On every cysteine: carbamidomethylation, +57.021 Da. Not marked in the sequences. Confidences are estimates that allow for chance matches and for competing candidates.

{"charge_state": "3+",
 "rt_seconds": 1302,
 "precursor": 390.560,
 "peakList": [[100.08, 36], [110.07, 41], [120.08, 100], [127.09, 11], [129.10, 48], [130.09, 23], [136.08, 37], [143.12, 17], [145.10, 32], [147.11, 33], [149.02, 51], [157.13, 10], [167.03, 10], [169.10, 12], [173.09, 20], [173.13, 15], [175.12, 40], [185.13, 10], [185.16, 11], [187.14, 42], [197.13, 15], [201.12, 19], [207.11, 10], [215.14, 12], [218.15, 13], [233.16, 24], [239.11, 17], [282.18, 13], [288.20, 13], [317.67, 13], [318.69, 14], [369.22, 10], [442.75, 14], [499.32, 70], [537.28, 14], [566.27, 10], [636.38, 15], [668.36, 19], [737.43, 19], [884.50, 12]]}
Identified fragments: immonium H at 110.07; immonium F at 120.08; y1-H2O at 129.10; y1-NH3 at 130.09; a2 at 145.10; y1 at 147.11; internal AL-CO at 157.13; internal PA at 169.10; b2 at 173.09; internal AL at 185.13; internal TL-CO at 187.14; internal TL-H2O at 197.13; y2-NH3 at 201.12; internal TL at 215.14; y2 at 218.15; internal TH at 239.11; internal PAL at 282.18; y6++ at 318.69; y7++ at 369.22; y8++ at 442.75; y5 at 499.32; y6 at 636.38; y7 at 737.43; y8 at 884.50
Interpretation: ATLFTHPALAK 99%
Chemical formula: C55H88N14O14 | Calculated mass: 1168.6604 Da | Explained intensity: 65% | Backbone bonds with an ion: 7 of 10 | Precursor neutral mass: 1168.658 Da | Residues the ladder does not order: A1-T2, P7-L9

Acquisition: The sample: organism: Homo sapiens; material: ancient dental calculus; protein fraction: insoluble (GuHCl). Protein digestion was performed with trypsin.